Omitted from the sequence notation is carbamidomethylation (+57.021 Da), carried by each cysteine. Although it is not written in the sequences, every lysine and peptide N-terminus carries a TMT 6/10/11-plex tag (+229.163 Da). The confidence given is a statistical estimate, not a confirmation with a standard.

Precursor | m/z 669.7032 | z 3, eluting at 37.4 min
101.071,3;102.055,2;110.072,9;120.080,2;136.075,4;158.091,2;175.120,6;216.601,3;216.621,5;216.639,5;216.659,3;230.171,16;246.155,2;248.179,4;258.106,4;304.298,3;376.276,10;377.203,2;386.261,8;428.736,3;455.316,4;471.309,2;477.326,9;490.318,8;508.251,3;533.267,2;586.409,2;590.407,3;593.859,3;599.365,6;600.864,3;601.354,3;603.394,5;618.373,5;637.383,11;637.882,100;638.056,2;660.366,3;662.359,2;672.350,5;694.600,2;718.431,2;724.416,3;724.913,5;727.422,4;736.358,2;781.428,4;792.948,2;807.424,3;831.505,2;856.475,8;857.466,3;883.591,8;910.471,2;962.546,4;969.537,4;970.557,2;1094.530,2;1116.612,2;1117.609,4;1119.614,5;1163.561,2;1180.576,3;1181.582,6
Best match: QLQQELQEYQNK
How sure: very strong
Modified residues: only the fixed ones
Error: +2.0 ppm
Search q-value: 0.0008
Precursor neutral mass: 2006.088 Da
Annotated peaks: imm. Q (101.071); imm. E (102.055); imm. Y (136.075); whole tag (230.171); y1 (376.276); b2 (471.309); y2 (490.318); b3 (599.365); y3-17 (601.354); y3 (618.373); b4 (727.422); y4 (781.428); b5 (856.475); y5 (910.471); b6 (969.537)

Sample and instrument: This sample is of Rattus norvegicus origin. The sample: material: adenohypophysis; multiplexed conditions: negative control and GnRH (gonadorelin) treated. The enzyme used for digestion was trypsin. The spectra come from Q Exactive HF, and fragmentation was by HCD.